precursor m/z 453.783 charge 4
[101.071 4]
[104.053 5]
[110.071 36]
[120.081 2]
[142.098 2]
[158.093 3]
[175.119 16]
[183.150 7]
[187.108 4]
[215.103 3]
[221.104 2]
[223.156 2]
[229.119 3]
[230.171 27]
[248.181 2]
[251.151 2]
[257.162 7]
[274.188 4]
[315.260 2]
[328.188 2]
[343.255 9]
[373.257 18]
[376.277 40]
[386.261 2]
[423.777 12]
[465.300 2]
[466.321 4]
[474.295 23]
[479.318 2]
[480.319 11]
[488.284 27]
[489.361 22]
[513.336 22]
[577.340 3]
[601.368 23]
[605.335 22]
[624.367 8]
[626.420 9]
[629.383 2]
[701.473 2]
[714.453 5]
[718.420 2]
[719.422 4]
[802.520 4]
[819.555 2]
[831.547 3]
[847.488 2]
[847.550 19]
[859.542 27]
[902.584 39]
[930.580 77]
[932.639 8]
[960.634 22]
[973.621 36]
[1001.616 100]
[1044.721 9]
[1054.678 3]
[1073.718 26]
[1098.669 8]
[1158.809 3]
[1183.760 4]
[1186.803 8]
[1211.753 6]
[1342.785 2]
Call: (tmt)-NK(tmt)TGAAPIIDVVR, probability 99%
Elemental formula: C75[13C]8H144N20[15N]2O22; Theoretical neutral mass: 1811.1035 Da; Matched intensity: 55%; Source protein: Large ribosomal subunit protein uL15 (RPL27A, P46776); Precursor neutral mass: 1811.103 Da; Residues whose order the peaks leave open: N1-K2
Peaks accounted for: 1001.616 b6, 930.580 b5, 902.584 a5, 973.621 a6, 859.542 b4, 488.284 y4, 230.171 cleaved tag, 601.368 y5, 373.257 y3, 175.119 y1, 1098.669 b7, 257.162 y2-NH3, 1211.753 b8, 714.453 y6, 1183.760 a8, 274.188 y2, 802.520 b3, 187.108 internal DV-CO, 158.093 y1-NH3, 215.103 internal DV, 229.119 internal ID, 831.547 a4, 328.188 internal IDV, 701.473 b2

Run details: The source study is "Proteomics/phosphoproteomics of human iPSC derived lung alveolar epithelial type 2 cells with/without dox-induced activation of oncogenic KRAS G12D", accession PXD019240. The biological source of the sample is Homo sapiens. Conditions of this sample: strain: iPSC line with NKX2-1 GFP and SFTPC tdTomato reporters; material: iPSC-derived alveolar epithelial type 2 cells; genotype: doxycycline-inducible KRAS G12D in AAVS1; extract: whole proteome; tmt mix: doxycycline vs vehicle. Protease: trypsin. Recorded on Q Exactive HF-X. Fragment peaks have been charge-reduced to 1+ wherever their charge could be determined.